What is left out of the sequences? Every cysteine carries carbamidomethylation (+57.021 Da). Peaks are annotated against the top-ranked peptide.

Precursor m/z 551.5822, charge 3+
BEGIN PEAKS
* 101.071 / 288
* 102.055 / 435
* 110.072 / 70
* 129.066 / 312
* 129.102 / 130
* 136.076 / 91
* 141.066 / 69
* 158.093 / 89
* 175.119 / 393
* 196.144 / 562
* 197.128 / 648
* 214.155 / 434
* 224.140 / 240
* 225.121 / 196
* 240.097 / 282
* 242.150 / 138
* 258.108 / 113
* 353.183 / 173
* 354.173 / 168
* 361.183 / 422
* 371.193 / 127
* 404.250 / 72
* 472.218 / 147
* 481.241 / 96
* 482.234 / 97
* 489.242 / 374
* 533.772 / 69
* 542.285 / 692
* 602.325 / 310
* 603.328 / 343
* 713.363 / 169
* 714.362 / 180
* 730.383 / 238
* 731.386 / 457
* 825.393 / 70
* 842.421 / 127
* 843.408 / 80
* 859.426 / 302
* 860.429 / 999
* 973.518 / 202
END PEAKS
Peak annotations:
404.25,y3
240.10,b2
353.18,b3
482.23,b4
129.10,y1-H2O
101.07,Q immonium
102.06,E immonium
136.08,Y immonium
Peptide matches:
1. [Gln->pyro-Glu]-QQIEDATSDYDKEK (prob. 0.90)
Molecular formula: C69H105N17O30; Theoretical neutral mass: 1651.7213 Da; Precursor mass error: +2.1 ppm; Precursor neutral mass: 1651.725 Da; Residues whose order the peaks leave open: Q1-Q2, D5-D11, K12-K14
Likely co-fragmented peptide: QLEQLQGER (2+, m/z 550.79): y1 175.12, b2 242.15, y3 361.18, b3 371.19, y4 489.24, y5 602.33, y6 730.38, y7 859.43

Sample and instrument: The study covers Vibrio anguillarum and Elsinorevirus NO16. Proteolysis was carried out with trypsin. Note that the data were acquired on Orbitrap Exploris 240 with HCD fragmentation.